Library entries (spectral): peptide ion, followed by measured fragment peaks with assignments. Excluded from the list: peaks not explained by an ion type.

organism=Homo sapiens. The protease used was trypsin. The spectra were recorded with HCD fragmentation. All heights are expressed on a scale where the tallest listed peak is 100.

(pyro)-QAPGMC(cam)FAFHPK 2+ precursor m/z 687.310
104.053	13	Imm-M
110.071	30	Imm-H
120.081	9	Imm-F
129.102	29	y_1-H2O+
130.086	15	y_1-NH3+
147.112	33	y_1+
155.081	42	a_2+
226.155	18	y_2-H2O+
244.165	100	y_2+
280.131	16	b_3+
286.122	13	internal PGM
337.150	65	b_4+
356.172	10	internal AFH
363.213	8	y_3-H2O+
379.144	7	internal C(cam)FA
381.224	25	y_3+
446.152	17	internal PGMC(cam)
453.716	7	y_7++
468.189	12	b_5+
503.238	11	internal FAFH
528.292	15	y_4+
596.274	89	y_10++
599.329	25	y_5+
664.257	13	internal PGMC(cam)FA
746.397	38	y_6+
906.426	54	y_7+
1037.471	14	y_8+
1094.488	29	y_9+
Confidence in the match: 99%

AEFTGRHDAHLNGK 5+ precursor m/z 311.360
102.056	17	Imm-E
110.072	47	Imm-H
120.081	100	Imm-F
129.103	28	y_1-H2O+
130.087	15	y_1-NH3+
147.113	14	y_1+
159.077	3	internal TG
173.093	18	a_2+
181.110	5	internal AH-CO
186.124	3	y_2-H2O+
201.088	4	b_2+
204.135	15	y_2+
209.104	6	internal AH
221.129	3	internal FT-CO
231.114	26	internal FT-H2O
249.125	8	internal FT
284.665	13	y_5++
301.152	8	y_3-NH3+
315.179	4	internal TGR
318.179	14	y_3+
320.184	12	y_6++
368.862	15	y_10+++
377.696	3	y_7++
402.544	27	y_11+++
414.236	3	y_4-NH3+
431.265	13	y_4+
446.224	3	y_8++
448.707	3	b_8-H2O++
466.218	8	internal GRHD
896.402	4	b_8-H2O+
Confidence in the match: 99%

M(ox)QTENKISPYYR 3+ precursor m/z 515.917
136.076	9	Imm-Y
157.097	2	internal SP-CO
175.119	15	y_1+
185.092	5	internal SP
201.123	3	internal IS
203.103	2	internal TE-CO
212.103	8	b_2-CH4SO+
213.087	3	internal TE-H2O
231.098	4	internal TE
233.129	5	internal PY-CO
243.145	7	internal NK
259.074	9	b_2-NH3+
261.123	5	internal PY
276.101	11	b_2+
299.139	2	internal YY-CO
299.653	23	y_4++
321.156	6	y_2-NH3+
327.132	2	internal YY
338.185	9	y_2+
343.169	4	y_5++
345.140	2	internal TEN
377.150	4	b_3+
463.760	2	y_7++
488.179	2	b_4-H2O+
501.245	17	y_3+
506.196	2	b_4+
581.271	6	y_4-NH3+
598.299	78	y_4+
620.232	3	b_5+
635.823	4	y_10++
685.331	100	y_5+
691.343	5	y_11-NH3++
798.414	26	y_6+
926.502	4	y_7+
1040.556	3	y_8+
Confidence in the match: 99%